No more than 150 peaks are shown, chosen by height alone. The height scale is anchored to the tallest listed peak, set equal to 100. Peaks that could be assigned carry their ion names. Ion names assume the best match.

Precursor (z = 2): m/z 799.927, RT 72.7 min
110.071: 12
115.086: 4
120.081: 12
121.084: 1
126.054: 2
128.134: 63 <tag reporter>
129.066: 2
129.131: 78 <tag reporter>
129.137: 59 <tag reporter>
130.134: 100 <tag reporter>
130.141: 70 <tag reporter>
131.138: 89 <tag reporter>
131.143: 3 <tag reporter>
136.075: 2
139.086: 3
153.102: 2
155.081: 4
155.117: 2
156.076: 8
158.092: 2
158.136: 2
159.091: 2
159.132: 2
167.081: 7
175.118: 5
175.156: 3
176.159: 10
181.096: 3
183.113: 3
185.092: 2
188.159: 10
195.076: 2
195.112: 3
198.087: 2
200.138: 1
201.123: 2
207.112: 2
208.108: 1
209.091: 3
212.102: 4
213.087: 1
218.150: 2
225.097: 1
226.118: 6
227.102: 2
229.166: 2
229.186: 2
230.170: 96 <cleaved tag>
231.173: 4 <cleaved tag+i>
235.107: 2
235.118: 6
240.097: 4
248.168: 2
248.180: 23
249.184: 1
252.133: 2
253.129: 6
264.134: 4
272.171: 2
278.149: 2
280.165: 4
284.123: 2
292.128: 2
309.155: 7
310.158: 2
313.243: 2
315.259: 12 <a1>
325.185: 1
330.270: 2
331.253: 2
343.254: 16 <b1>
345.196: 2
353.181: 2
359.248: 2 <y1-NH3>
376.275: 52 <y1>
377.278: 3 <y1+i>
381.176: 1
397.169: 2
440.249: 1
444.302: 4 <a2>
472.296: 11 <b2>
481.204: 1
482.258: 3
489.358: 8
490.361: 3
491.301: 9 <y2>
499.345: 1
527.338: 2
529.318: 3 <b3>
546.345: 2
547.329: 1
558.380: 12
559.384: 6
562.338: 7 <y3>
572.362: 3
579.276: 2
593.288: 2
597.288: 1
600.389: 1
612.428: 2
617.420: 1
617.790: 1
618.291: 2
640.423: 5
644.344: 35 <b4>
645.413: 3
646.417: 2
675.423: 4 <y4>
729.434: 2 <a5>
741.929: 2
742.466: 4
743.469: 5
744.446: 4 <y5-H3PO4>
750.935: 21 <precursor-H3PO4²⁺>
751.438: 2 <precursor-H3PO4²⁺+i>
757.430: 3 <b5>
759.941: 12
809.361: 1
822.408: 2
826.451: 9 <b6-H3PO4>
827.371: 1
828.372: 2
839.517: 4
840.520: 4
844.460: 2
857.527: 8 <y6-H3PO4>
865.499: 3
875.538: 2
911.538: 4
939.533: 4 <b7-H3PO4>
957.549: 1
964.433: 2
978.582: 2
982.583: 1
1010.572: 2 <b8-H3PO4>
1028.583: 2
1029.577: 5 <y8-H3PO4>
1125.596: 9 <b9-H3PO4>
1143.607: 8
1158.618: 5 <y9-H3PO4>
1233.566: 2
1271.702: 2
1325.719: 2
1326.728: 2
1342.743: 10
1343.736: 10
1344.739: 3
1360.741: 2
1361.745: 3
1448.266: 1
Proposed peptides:
1. [TMT6plex]-LEGDLS[Phospho]LADK[TMT6plex] | very high
Modified residues: a TMT 6/10/11-plex tag on the N-terminus, phosphorylation on S6 and a TMT 6/10/11-plex tag on K10
Matched intensity: 67%
Bond coverage: 9 of 9
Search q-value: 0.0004
Protein match: Protein AHNAK2 (AHNAK2, Q8IVF2)
Measured neutral mass: 1597.839 Da

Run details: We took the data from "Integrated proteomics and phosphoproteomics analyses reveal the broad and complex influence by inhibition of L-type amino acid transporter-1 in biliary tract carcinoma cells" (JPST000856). Sample from Homo sapiens. Recorded for this sample: strain: KKU-100; material: biliary tract cancer cells; extract: IMAC phosphopeptide enrichment. Enzyme used for proteolysis: trypsin. The experiment used Q Exactive as its mass spectrometer.